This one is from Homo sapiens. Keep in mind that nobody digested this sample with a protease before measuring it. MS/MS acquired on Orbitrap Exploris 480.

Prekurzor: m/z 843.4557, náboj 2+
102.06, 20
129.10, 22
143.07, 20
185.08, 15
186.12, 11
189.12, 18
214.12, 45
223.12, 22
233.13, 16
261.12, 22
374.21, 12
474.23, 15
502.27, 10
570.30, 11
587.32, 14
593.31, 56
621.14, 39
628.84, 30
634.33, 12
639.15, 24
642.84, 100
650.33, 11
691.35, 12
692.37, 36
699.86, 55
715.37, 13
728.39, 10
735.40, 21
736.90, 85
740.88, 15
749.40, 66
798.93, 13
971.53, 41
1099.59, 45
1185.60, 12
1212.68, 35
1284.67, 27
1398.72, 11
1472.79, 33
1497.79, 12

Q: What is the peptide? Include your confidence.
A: VNPYLQGQRLDNVVA [confident]

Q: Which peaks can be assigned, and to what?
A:
- 642.84: b11++
- 736.90: y13++
- 749.40: b13++
- 699.86: b12++
- 214.12: b2
- 1099.59: y10
- 971.53: y9
- 1212.68: y11
- 1472.79: y13
- 1284.67: b11
- 261.12: int. PY
- 189.12: y2
- 233.13: int. PY-CO
- 740.88: b13-NH3++
- 474.23: b4
- 587.32: b5
- 798.93: b14++
- 715.37: b6
- 1497.79: b13
- 374.21: int. PYL
- 634.33: b11-NH3++
- 691.35: b12-NH3++
- 570.30: b5-NH3
- 1398.72: b12
- 186.12: a2
- 502.27: int. PYLQ
- 728.39: y13-NH3++

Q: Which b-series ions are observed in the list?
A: b2, b4, b5, b6, b11, b12, b13 and b14.

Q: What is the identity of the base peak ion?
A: The peak at m/z 642.84 is b11++: the first 11 residues (VNPYLQGQRLD), charge 2+.